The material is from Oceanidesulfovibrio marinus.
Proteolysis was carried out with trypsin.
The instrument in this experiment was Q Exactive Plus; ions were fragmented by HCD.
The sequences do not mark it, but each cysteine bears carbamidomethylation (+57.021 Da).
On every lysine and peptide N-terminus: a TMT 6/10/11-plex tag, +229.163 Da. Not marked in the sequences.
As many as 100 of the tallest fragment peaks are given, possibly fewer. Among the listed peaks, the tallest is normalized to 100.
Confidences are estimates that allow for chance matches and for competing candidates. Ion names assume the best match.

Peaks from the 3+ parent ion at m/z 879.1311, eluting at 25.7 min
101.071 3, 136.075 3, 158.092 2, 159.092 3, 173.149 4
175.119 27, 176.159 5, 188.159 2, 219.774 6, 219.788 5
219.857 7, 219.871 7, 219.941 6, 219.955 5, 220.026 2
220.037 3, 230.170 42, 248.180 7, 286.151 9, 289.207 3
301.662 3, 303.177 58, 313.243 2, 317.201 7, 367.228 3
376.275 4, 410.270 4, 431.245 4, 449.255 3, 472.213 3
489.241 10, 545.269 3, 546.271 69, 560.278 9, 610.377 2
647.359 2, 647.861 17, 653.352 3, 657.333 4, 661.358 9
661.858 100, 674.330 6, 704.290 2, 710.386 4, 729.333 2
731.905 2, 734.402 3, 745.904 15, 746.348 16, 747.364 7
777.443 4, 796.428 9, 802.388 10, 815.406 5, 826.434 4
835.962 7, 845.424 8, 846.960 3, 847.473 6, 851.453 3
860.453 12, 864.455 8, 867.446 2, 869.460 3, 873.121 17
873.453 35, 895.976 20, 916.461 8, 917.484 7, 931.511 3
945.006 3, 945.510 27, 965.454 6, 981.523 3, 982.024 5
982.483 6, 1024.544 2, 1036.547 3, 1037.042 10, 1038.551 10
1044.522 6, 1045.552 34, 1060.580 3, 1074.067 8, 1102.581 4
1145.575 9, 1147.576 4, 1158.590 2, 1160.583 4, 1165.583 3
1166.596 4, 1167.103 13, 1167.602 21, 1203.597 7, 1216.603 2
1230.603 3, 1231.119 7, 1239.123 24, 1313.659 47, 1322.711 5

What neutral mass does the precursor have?
Neutral mass = 3 × (m/z − 1.00728) = 2634.371 Da.

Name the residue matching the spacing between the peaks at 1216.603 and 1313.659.
It works out to 97.056, which fits proline (P) (residue mass 97.053).

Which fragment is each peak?
175.119 y1+, 303.177 y2+, 489.241 y4+, 560.278 y5+, 845.424 y7+, 916.461 y8+, 1044.522 y9+, 1145.575 y10+, 1216.603 y11+, 1313.659 y12+, 657.333 y12++, 835.962 y13++, 981.523 y15++, 1045.552 y16++, 317.201 b1+, 431.245 b2+, 546.271 b3+, 674.330 b4+, 802.388 b5+, 965.454 b6+, 1322.711 b7+, 661.858 b7++, 710.386 b8++, 745.904 b9++, 796.428 b10++, 860.453 b11++, 895.976 b12++, 945.510 b13++, 1038.551 b14++, 1074.067 b15++, 1102.581 b16++, 1167.103 b17++, 1231.119 b18++, 158.092 y1-NH3+, 286.151 y2-NH3+, 472.213 y4-NH3+, 729.333 y6-NH3+, 1036.547 y16-H2O++, 1037.042 y16-NH3++, 653.352 b7-NH3++, 851.453 b11-H2O++, 1158.590 b17-NH3++, 289.207 a1+, 873.121 p-H2O+++, 873.453 p-NH3+++, 777.443 internal QQYK, 101.071 imm. Q, 136.075 imm. Y, 159.092 imm. W, 230.170 cleaved tag, 982.024 y15++ isotope, 1167.602 b17++ isotope

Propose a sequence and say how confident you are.
1. SNDQQYKPATQAVWAGEQR: 99%